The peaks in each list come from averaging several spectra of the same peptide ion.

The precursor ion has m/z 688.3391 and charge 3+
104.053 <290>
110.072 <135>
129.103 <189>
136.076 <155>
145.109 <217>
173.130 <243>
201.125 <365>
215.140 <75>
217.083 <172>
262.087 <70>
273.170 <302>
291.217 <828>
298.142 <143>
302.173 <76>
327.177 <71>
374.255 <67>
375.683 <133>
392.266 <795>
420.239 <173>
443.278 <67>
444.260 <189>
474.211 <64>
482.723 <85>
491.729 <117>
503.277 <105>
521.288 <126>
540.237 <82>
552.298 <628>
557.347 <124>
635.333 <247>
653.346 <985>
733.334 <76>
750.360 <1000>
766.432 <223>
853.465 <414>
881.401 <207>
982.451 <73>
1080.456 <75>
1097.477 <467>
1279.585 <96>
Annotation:
291.217: y1 +K[iTRAQ4plex]
392.266: y2 +T
552.298: y3 +C[Carbamidomethyl]
653.346: y4 +T
327.177: y4^2
766.432: y5 +I
853.465: y6 +S
273.170: b1 +[iTRAQ4plex]-Q
420.239: b2 +F
521.288: b3 +T
635.333: b4 +N
750.360: b5 +D
881.401: b6 +M
982.451: b7 +T
1097.477: b8 +D
374.255: y2-H2O
503.277: b3-H2O
733.334: b5-NH3
1080.456: b8-NH3
1279.585: b10-H2O
173.130: IS-CO internal
201.125: IS internal
215.140: IT internal
217.083: TD internal
262.087: TC[Carbamidomethyl] internal
302.173: SIT internal
104.053: imm. M
145.109: cleaved tag
What it could be:
1) [iTRAQ4plex]-QFTNDMTDISITC[Carbamidomethyl]TK[iTRAQ4plex]	0.99
Chemical formula: C81[13C]6H143N21[15N]2O30S2
Backbone bonds with an ion: 14 of 14
From protein: Proliferating cell nuclear antigen 2 (PCNA2, Q7KQJ9)
Location: 186-200
Organism: Plasmodium falciparum

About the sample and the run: Sample from Plasmodium falciparum. Peptides were fragmented with HCD.